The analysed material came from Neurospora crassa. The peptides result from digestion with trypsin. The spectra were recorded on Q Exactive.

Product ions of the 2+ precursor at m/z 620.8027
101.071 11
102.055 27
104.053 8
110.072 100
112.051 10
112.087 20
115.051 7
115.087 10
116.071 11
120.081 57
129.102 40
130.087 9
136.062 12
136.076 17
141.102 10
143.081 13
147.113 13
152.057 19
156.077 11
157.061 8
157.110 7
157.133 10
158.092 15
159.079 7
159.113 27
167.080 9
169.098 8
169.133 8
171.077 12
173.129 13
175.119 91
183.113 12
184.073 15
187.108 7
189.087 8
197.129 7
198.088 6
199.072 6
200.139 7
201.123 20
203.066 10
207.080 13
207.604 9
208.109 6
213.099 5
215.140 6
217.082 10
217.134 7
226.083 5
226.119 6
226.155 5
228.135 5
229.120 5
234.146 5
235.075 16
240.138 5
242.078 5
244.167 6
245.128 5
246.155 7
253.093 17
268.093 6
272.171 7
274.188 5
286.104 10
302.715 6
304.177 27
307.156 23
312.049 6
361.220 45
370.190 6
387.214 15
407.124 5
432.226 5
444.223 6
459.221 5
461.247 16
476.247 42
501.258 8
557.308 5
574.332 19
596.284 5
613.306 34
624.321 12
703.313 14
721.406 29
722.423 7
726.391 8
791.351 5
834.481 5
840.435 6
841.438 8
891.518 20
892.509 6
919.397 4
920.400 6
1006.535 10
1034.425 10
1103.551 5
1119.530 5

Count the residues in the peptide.
The peptide is 11 residues long.

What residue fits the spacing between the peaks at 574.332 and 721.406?
The residue mass of phenylalanine (F) is 147.068, which matches the gap of 147.074.

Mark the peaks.
175.119 y1 | 246.155 y2 | 461.247 y4 | 574.332 y5 | 721.406 y6 | 834.481 y7 | 1006.535 y9 | 235.075 b2 | 407.124 b4 | 157.110 y1-H2O | 158.092 y1-NH3 | 444.223 y4-NH3 | 557.308 y5-NH3 | 171.077 b2-CH4SO | 286.104 b3-CH4SO | 207.080 a2 | 104.053 Imm-M | 112.087 Imm-R-NH3 | 120.081 Imm-F

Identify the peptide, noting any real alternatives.
M[Oxidation]SDGLFLNTAR
Match confidence: 99%

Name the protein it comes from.
Isocitrate dehydrogenase [NAD] subunit 2, mitochondrial (tca-4, Q7S9K8), residues 222 to 232.

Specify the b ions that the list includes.
b2 and b4.

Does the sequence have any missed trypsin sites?
It has none.